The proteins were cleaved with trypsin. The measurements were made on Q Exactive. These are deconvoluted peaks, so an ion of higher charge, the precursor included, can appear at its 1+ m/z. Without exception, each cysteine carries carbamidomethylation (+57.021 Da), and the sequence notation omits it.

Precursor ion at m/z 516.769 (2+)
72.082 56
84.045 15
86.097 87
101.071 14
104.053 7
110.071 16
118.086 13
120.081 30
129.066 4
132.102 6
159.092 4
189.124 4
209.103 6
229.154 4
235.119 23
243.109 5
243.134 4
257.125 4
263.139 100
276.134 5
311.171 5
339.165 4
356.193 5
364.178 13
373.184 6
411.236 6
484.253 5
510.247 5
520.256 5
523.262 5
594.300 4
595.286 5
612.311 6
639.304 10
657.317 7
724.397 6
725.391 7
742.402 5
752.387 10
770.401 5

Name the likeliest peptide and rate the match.
HPFQFIPF, probable

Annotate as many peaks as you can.
  263.139 y2
  86.097 L/I immonium
  120.081 F immonium
  235.119 b2
  110.071 H immonium
  84.045 Q-NH3 immonium
  101.071 Q immonium
  364.178 b3-H2O
  639.304 b5-H2O
  752.387 b6-H2O
  657.317 b5
  742.402 a6
  770.401 b6
  276.134 internal-FQ
  510.247 b4
  520.256 internal-PFQF

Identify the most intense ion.
At m/z 263.139 the ion is y2, which denotes the last 2 residues (PF), charge 1+.